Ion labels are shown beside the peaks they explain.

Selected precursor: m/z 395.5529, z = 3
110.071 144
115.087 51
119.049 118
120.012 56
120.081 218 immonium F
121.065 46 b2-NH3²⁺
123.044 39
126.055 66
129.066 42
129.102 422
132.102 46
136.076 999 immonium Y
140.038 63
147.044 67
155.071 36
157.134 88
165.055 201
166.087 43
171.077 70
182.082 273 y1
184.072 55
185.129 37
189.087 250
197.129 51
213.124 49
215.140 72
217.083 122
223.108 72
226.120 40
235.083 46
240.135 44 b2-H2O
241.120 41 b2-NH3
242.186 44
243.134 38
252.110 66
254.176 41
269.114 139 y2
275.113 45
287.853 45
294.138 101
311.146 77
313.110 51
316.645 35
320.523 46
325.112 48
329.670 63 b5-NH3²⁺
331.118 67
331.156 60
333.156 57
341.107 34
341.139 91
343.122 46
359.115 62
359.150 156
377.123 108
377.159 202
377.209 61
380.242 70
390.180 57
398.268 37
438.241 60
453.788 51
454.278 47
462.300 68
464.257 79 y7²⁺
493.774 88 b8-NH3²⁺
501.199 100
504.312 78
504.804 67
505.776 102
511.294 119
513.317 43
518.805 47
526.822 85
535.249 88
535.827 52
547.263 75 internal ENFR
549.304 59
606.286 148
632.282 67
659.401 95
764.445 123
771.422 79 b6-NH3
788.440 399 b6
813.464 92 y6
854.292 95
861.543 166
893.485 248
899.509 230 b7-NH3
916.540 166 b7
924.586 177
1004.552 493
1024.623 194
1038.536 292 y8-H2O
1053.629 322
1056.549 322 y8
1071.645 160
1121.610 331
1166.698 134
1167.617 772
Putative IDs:
  KENFRLKSY | 99%
Mods: none | Elemental formula: C54H85N15O15 | Calculated mass: 1183.6350 Da | Mass error: +1.6 ppm | Matched intensity: 30% | Cleavages seen: 6 of 8 | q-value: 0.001 | Taxon: Homo sapiens | Observed mass: 1183.637 Da | Residues whose order the peaks leave open: F4-L6

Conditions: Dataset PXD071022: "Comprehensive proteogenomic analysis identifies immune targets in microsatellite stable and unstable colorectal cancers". The material is from Homo sapiens. Recorded for this sample: material: primary tumor tissue (colon); clinical group: colorectal signet ring cell carcinoma; extract: HLA class I peptides (W6/32 immunoprecipitation). Prep note: protease digestion skipped. The instrument used was Orbitrap Ascend.